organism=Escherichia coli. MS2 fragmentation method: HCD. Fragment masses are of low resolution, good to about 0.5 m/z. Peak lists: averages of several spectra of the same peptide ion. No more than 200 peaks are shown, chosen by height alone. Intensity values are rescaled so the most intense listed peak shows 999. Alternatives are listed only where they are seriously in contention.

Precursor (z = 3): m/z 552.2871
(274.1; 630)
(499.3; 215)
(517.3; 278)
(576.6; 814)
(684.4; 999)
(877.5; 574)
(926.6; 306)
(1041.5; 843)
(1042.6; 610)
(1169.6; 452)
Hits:
1. VLC(cam)LQDEIADHTLK	90%
Molecular formula: C71H119N19O24S
Explained intensity: 45%
Fragment annotation:
y(6) 684.4
y(8) 926.6
y(9) 1041.5
y(10) 1169.6